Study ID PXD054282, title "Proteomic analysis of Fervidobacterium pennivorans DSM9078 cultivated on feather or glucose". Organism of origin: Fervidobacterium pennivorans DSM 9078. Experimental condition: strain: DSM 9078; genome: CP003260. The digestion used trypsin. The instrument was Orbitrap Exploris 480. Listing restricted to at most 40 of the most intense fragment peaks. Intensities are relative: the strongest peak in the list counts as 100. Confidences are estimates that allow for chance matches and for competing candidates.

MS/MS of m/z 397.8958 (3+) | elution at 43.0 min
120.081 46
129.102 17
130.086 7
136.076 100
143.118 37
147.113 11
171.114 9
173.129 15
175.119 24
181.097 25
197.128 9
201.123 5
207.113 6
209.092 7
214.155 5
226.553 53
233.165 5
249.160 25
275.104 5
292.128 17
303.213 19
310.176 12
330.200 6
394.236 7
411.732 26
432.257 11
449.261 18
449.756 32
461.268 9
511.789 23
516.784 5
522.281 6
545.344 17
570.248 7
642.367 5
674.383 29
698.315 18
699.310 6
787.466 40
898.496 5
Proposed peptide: LYQLELEKR
Confidence: 99%
Mods: none
Chemical formula: C54H90N14O16
Organism: Fervidobacterium pennivorans
Measured neutral mass: 1190.666 Da
Residues whose order the peaks leave open: L1-Q3
Peak annotations: 136.076 immonium Y, 175.119 y1, 249.160 a2, 292.128 internal-YQ, 303.213 y2, 394.236 y6++, 432.257 y3, 449.261 y7-H2O++, 449.756 y7-NH3++, 545.344 y4, 674.383 y5, 787.466 y6, 898.496 y7-NH3